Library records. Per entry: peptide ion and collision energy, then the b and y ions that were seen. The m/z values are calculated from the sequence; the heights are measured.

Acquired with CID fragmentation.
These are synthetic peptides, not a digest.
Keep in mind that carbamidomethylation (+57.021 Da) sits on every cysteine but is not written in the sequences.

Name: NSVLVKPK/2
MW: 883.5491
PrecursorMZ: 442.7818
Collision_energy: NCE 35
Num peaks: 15
202.082 180 b2
244.166 120 y2
292.710 20 y5 2+
301.151 460 b3
321.203 30 b6 2+
342.244 80 y6 2+
372.261 200 y3
385.760 170 y7 2+
414.235 140 b4
471.329 380 y4
513.303 60 b5
584.413 999 y5
641.398 20 b6
683.481 440 y6
770.513 30 y7

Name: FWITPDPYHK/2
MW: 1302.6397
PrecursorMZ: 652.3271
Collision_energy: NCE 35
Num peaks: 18
284.172 20 y2
330.161 40 y5 2+
334.155 739 b2
378.687 20 y6 2+
447.235 200 y3
485.753 40 y8 2+
544.288 460 y4
548.287 300 b4
579.274 90 b9 2+
645.340 10 b5
659.315 20 y5
756.367 969 y6
760.366 160 b6
857.415 879 y7
970.499 999 y8
1020.483 20 b8
1156.579 10 y9
1157.542 110 b9

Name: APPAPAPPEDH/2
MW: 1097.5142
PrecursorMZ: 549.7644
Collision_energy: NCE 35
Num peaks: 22
169.097 80 b2
266.150 130 b3
271.104 30 y2
297.630 20 y5 2+
337.187 500 b4
381.674 240 y7 2+
400.146 10 y3
417.193 20 y8 2+
434.240 20 b5
465.719 340 y9 2+
497.199 60 y4
505.277 170 b6
514.246 450 y10 2+
594.252 260 y5
602.330 20 b7
665.289 30 y6
699.382 20 b8
762.342 999 y7
828.425 30 b9
833.379 60 y8
930.432 779 y9
943.452 40 b10

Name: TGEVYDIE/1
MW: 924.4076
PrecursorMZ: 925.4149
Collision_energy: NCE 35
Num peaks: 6
387.187 30 b4
539.235 80 y4
550.251 70 b5
638.303 40 y5
665.278 250 b6
778.362 999 b7

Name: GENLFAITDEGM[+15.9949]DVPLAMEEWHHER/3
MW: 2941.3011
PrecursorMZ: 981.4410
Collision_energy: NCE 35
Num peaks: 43
301.114 10 b3
414.198 40 b4
441.220 20 y3
447.204 20 y6 2+
561.267 50 b5
577.246 10 y8 2+
578.279 30 y4
612.764 30 y9 2+
632.304 70 b6
717.833 130 y11 2+
745.388 110 b7
764.359 30 y5
767.367 70 y12 2+
824.880 70 y13 2+
846.436 70 b8
893.401 60 y6
898.398 170 y14 2+
926.909 200 y15 2+
961.463 60 b9
991.430 30 y16 2+
1022.444 30 y7
1048.944 320 y17 2+
1090.505 70 b10
1099.468 999 y18 2+
1147.527 100 b11
1153.484 30 y8
1156.010 549 y19 2+
1191.528 699 y20 2+
1224.521 20 y9
1265.062 619 y21 2+
1294.562 10 b12
1320.081 90 b23 2+
1321.604 60 y22 2+
1337.606 30 y10
1378.626 40 y23 2+
1384.602 30 b24 2+
1409.589 20 b13
1434.658 40 y11
1443.147 10 y24 2+
1508.657 10 b14
1533.727 20 y12
1605.710 10 b15
1718.794 10 b16

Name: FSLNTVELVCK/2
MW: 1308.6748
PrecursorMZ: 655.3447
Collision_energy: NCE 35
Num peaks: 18
235.108 176 b2
307.143 558 y2
406.212 411 y3
462.235 206 b4
519.296 441 y4
538.294 323 y9 2+
563.282 147 b5
581.810 59 y10 2+
648.339 999 y5
747.407 764 y6
791.393 88 b7
848.455 676 y7
904.477 118 b8
962.498 793 y8
1003.546 206 b9
1075.582 441 y9
1162.614 88 y10
1163.577 147 b10

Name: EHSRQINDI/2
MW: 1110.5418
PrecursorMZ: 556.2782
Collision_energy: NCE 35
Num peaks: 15
247.129 147 y2
267.109 147 b2
361.172 235 y3
376.196 29 b6 2+
433.217 235 b7 2+
474.256 59 y4
490.731 999 b8 2+
491.757 264 y8 2+
510.242 59 b4
602.314 59 y5
638.300 59 b5
751.385 264 b6
758.416 88 y6
845.448 411 y7
865.427 59 b7

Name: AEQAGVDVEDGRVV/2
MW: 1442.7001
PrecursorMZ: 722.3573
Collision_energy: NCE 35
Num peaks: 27
217.155 20 y2
329.146 80 b3
373.256 30 y3
400.183 110 b4
430.277 170 y4
457.204 120 b5
494.259 30 y9 2+
545.304 370 y5
556.273 280 b6
558.288 40 y11 2+
614.284 619 b12 2+
622.318 260 y12 2+
663.818 999 b13 2+
671.299 110 b7
674.347 430 y6
686.839 80 y13 2+
770.368 180 b8
773.415 200 y7
888.442 879 y8
899.411 210 b9
987.511 230 y9
1014.437 110 b10
1044.532 400 y10
1071.459 10 b11
1115.569 250 y11
1227.560 160 b12
1243.628 20 y12

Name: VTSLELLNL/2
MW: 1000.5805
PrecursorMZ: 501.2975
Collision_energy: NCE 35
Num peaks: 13
201.123 50 b2
246.145 290 y2
288.155 30 b3
359.229 719 y3
401.239 70 b4
472.313 889 y4
530.282 599 b5
601.356 70 y5
643.366 999 b6
714.440 10 y6
756.450 519 b7
801.472 80 y7
870.493 360 b8

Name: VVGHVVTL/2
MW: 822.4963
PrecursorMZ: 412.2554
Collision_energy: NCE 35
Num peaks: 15
132.102 250 y1
197.116 10 b4 2+
199.144 110 b2
233.150 599 y2
296.184 50 b6 2+
332.218 110 y3
346.708 260 b7 2+
362.721 20 y7 2+
393.224 50 b4
431.286 10 y4
492.293 70 b5
591.361 759 b6
625.367 380 y6
692.409 999 b7
724.435 40 y7

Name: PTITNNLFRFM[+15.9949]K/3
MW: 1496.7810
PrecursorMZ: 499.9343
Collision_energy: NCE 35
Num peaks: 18
199.108 100 b2
294.148 50 y2
312.192 20 b3
413.239 20 b4
429.239 20 y6 2+
441.217 20 y3
486.260 30 y7 2+
527.282 20 b5
529.293 10 b9 2+
543.282 60 y8 2+
593.805 480 y9 2+
597.318 20 y4
602.827 20 b10 2+
641.325 100 b6
650.348 799 y10 2+
676.345 50 b11 2+
700.871 999 y11 2+
744.386 100 y5

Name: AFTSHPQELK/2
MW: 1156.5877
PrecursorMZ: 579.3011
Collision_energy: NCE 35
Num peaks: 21
219.113 80 b2
260.197 310 y2
320.160 90 b3
321.156 20 b6 2+
376.208 80 y6 2+
389.239 110 y3
407.193 10 b4
419.725 80 y7 2+
470.248 719 y8 2+
506.248 30 b9 2+
517.298 90 y4
543.783 150 y9 2+
544.251 450 b5
614.351 999 y5
641.304 30 b6
751.410 250 y6
769.363 60 b7
838.442 270 y7
898.405 509 b8
939.489 370 y8
1011.489 280 b9

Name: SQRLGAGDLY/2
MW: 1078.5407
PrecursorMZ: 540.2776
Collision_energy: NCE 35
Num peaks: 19
182.081 300 y1
216.098 130 b2
295.165 230 y2
372.199 190 b3
393.199 240 b8 2+
410.192 30 y3
432.732 50 y8 2+
449.741 999 b9 2+
467.214 80 y4
485.283 200 b4
496.762 40 y9 2+
595.272 130 y6
613.342 200 b6
670.363 90 b7
708.356 150 y7
785.390 450 b8
864.457 180 y8
898.474 719 b9
992.516 10 y9